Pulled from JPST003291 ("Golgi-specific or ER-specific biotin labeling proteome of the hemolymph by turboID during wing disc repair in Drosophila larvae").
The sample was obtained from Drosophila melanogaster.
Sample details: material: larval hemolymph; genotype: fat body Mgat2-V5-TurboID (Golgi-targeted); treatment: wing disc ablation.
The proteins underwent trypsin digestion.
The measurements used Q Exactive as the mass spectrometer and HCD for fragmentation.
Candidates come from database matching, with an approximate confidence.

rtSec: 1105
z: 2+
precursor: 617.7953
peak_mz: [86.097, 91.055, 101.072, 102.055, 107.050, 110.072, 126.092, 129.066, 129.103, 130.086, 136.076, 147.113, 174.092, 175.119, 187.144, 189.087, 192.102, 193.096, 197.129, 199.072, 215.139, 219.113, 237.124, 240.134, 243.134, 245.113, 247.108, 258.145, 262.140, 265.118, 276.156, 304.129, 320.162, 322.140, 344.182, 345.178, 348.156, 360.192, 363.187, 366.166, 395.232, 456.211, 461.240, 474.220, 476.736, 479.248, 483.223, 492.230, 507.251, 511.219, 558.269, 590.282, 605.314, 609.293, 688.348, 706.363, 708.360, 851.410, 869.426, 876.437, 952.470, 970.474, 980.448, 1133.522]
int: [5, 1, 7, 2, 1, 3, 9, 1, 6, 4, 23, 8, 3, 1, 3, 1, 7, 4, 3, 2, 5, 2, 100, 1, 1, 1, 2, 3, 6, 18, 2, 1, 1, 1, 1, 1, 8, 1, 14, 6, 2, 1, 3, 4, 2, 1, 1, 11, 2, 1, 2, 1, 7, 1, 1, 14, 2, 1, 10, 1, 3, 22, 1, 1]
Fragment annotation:
- 237.124: a(2)
- 136.076: imm(Y)
- 970.474: y(8)
- 265.118: b(2)
- 706.363: y(6)
- 363.187: y(3)
- 492.230: y(4)
- 869.426: y(7)
- 147.113: y(1)
- 348.156: b(3)-H2O
- 605.314: y(5)
- 366.166: b(3)
- 129.103: y(1)-H2O
- 215.139: TI internal
- 86.097: imm(L/I)
- 474.220: y(4)-H2O
- 130.086: y(1)-NH3
- 187.144: TI-CO internal
- 197.129: TI-H2O internal
- 952.470: y(8)-H2O
- 258.145: y(2)-H2O
- 247.108: b(2)-H2O
- 558.269: y(9)-H2O++
- 476.736: y(8)-H2O++
- 276.156: y(2)
- 102.055: imm(E)
- 344.182: TIE internal
- 345.178: y(3)-H2O
- 243.134: IE internal
- 851.410: y(7)-H2O
- 688.348: y(6)-H2O
- 479.248: TYTI internal
- 511.219: b(4)-H2O
Best candidate: TYTYTIESEK - 99%
PTMs: none
Elemental formula: C55H83N11O21
Explained intensity: 80%
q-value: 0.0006
Organism: Drosophila melanogaster
Peptide ends: one end was not made by the enzyme
Stretches of unproven order: T1-Y2